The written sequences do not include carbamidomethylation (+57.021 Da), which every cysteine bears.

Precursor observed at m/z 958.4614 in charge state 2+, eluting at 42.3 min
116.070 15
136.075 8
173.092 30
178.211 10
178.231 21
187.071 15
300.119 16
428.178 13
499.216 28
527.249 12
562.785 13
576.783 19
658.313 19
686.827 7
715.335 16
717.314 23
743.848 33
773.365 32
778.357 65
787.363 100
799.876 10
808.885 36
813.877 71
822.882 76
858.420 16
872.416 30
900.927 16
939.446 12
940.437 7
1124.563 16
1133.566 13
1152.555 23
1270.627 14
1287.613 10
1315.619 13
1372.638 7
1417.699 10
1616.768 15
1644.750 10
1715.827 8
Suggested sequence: (+42.01)-AGEQAFHRGGVYGGGSAVGP
Match confidence: confident
Lower-ranked matches: none
Molecular formula: C83H122N26O27
Monoisotopic mass: 1914.8973 Da
Mass error: +5.7 ppm
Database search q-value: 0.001
Neutral mass: 1914.908 Da
Order taken from the database: A1-E3
Fragment annotation: y1 = 116.07 | imm. Y = 136.08 | y2 = 173.09 | int. GE = 187.07 | b3 = 300.12 | b4 = 428.18 | b5 = 499.22 | b10++ = 527.25 | b11++ = 576.78 | b12++ = 658.31 | b13++ = 686.83 | b14++ = 715.34 | b15++ = 743.85 | b16-H2O++ = 778.36 | b16++ = 787.36 | b17-H2O++ = 813.88 | b17++ = 822.88 | b18++ = 872.42 | b19++ = 900.93 | b8 = 939.45 | a11 = 1124.56 | y13 = 1133.57 | b11 = 1152.56 | y14 = 1270.63 | b12 = 1315.62 | b13 = 1372.64 | y15 = 1417.70 | a17 = 1616.77 | b17 = 1644.75

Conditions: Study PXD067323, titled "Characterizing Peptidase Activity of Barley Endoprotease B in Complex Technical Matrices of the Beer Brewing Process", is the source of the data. The study's record names Hordeum vulgare subsp. vulgare and Komagataella phaffii. Enzyme field: none; sample not digested. Acquired on Orbitrap Fusion Lumos with HCD.